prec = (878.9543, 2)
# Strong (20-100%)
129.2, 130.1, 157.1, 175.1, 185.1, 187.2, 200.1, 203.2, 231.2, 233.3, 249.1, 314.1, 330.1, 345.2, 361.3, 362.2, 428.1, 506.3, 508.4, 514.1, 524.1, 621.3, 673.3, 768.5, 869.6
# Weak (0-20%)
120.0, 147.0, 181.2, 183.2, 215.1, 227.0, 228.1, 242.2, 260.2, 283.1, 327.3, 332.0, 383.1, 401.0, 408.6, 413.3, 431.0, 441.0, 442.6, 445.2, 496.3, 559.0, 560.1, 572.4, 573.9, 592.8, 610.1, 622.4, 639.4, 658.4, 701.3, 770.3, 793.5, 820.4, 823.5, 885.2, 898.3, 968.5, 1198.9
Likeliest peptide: TTENLDDVTFLFTLK
Confidence: 0.99
Could also be: none close
Modified residues: none | Elemental formula: C80H125N17O27 | Calculated monoisotopic mass: 1755.8931 Da
Fragment annotation: imm F at 120.0; y1-H2O at 129.2; y1-NH3 at 130.1; y1 at 147.0; a2 at 175.1; b2-H2O at 185.1; b2 at 203.2; y2-H2O at 242.2; y2 at 260.2; b3-H2O at 314.1; y3 at 361.3; b4-H2O at 428.1; y4 at 508.4; y6 at 768.5; y7 at 869.6

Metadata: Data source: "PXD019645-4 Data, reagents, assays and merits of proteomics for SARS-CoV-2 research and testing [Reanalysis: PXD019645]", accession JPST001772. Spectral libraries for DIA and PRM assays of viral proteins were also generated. Cell lysates digested, fractionated, analysed by LC-MS/MS on an Orbitrap Fusion Lumos. Cleavage enzyme: trypsin. MS/MS acquired on Orbitrap Fusion Lumos. MS2 resolution: low (0.5 m/z tolerance).